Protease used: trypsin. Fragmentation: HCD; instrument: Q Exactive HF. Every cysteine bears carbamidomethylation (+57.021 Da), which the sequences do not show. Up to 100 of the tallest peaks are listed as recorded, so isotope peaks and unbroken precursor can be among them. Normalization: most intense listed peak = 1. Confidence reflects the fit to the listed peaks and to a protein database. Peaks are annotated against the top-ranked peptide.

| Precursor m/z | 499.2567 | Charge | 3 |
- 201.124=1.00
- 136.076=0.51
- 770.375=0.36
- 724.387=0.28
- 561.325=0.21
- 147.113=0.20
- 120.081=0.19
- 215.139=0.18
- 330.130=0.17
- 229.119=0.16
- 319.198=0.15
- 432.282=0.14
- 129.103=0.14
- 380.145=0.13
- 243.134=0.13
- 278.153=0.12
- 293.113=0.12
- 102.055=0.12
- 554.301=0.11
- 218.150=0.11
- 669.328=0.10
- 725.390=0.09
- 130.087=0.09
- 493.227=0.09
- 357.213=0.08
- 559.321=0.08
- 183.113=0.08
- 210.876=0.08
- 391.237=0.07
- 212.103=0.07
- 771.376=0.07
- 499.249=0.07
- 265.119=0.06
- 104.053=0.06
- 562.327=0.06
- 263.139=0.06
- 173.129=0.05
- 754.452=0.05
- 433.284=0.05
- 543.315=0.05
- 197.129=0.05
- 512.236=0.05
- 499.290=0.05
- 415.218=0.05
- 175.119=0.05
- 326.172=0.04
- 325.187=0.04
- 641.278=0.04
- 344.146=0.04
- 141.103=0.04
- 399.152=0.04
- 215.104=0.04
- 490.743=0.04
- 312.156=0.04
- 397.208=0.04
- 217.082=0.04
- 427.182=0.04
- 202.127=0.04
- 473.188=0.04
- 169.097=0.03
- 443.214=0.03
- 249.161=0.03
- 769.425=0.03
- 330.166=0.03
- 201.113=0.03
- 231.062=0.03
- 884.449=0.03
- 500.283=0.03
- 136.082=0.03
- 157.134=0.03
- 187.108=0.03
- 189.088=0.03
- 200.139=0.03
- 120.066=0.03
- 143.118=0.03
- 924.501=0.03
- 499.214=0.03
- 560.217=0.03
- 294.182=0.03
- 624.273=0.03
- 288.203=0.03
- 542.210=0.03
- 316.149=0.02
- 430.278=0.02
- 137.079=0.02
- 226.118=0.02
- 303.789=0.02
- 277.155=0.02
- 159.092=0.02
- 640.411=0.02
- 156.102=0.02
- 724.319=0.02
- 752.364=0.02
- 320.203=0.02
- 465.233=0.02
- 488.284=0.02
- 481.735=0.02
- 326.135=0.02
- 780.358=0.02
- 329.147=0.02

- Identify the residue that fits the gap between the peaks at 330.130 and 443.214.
  Difference 113.084, in line with leucine or isoleucine (L/I) (residue mass 113.084).

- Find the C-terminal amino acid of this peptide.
  Lysine, symbol K.

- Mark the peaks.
  y2-NH3 = 201.124, imm. Y = 136.076, y6 = 724.387, y5 = 561.325, y1 = 147.113, internal IT = 215.139, b3 = 330.130, internal DL = 229.119, y3 = 319.198, y4 = 432.282, y1-H2O = 129.103, internal LE = 243.134, internal YE = 293.113, imm. E = 102.055, y2 = 218.150, y6 isotope = 725.390, y1-NH3 = 130.087, internal ESLY = 493.227, internal YE-CO = 265.119, y5 isotope = 562.327, y4 isotope = 433.284, y5-H2O = 543.315, internal IT-H2O = 197.129, a4 = 415.218, b6-H2O = 641.278, internal N[Deamidated]DL = 344.146, b2 = 215.104, internal LES-H2O = 312.156, internal ES = 217.082, y2-NH3 isotope = 202.127, internal N[Deamidated]DLE = 473.188, b4 = 443.214, internal LY-CO = 249.161, internal LES = 330.166, internal N[Deamidated]D = 231.062, a2 = 187.108, internal ES-CO = 189.088, y2-H2O = 200.139, y8 = 924.501, imm. Y isotope = 137.079, internal LY = 277.155, y3 isotope = 320.203

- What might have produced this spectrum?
  * VN[Deamidated]DLESLYEITAK (0.98)

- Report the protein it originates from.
  Major antigen-like (LOC116302485, A0A6P8ILG1, Actinia tenebrosa), residues 460 to 472.

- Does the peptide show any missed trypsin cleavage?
  Missed cleavages: none.

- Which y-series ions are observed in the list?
  y1, y2, y3, y4, y5, y6 and y8.

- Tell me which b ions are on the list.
  b2, b3 and b4.